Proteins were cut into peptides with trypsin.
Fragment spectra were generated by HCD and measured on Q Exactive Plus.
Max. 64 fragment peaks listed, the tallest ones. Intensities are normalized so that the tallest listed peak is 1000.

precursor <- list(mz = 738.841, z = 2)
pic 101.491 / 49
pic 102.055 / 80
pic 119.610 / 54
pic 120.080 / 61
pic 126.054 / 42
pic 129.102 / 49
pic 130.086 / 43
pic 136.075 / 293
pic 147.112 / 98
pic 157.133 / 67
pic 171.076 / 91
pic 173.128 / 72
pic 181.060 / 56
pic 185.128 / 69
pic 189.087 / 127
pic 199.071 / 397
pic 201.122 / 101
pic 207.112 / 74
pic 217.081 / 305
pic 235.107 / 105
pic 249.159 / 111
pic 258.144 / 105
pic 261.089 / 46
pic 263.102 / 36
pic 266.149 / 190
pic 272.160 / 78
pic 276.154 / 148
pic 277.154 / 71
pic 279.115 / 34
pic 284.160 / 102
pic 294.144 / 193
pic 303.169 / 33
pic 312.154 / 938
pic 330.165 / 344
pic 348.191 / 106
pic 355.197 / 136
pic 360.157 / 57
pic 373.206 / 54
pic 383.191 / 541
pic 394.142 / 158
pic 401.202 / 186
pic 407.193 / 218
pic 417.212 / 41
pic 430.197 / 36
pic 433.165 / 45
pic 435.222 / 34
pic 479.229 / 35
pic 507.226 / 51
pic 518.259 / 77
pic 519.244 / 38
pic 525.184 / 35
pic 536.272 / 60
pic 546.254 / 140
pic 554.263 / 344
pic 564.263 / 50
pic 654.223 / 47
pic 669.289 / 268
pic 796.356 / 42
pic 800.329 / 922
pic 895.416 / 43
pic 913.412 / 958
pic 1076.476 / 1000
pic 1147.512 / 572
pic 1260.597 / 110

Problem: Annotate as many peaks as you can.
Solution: 147.112 [y1 +K], 276.154 [y2 +E], 407.193 [y3 +M], 554.263 [y4 +F], 669.289 [y5 +D], 800.329 [y6 +M], 913.412 [y7 +I], 1076.476 [y8 +Y], 1147.512 [y9 +A], 1260.597 [y10 +L], 217.081 [b2 +ES], 330.165 [b3 +L], 401.202 [b4 +A], 564.263 [b5 +Y], 129.102 [y1-H2O], 130.086 [y1-NH3], 258.144 [y2-H2O], 199.071 [b2-H2O], 312.154 [b3-H2O], 383.191 [b4-H2O], 546.254 [b5-H2O], 102.055 [a1], 189.087 [a2], 373.206 [a4], 536.272 [a5], 157.133 [int. LA-CO], 173.128 [int. SL-CO], 185.128 [int. LA], 201.122 [int. SL], 207.112 [int. AY-CO], 235.107 [int. AY], 249.159 [int. YI-CO], 261.089 [int. ME], 263.102 [int. DF], 272.160 [int. SLA], 277.154 [int. YI], 279.115 [int. FM], 348.191 [int. LAY], 360.157 [int. IMD], 394.142 [int. MDF], 435.222 [int. SLAY], 479.229 [int. AYIM], 507.226 [int. IMDF], 525.184 [int. MDFM], 120.080 [imm(F)], 136.075 [imm(Y)]

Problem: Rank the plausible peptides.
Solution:
1. ESLAYIMDFMEK (firm)

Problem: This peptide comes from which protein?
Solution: Serine hydrolase domain-containing protein (AXG93_773s1030, A0A176WCA1), residues 82 to 93; the same sequence is also encoded elsewhere (other genes: 1).

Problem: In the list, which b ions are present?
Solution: b2, b3, b4 and b5.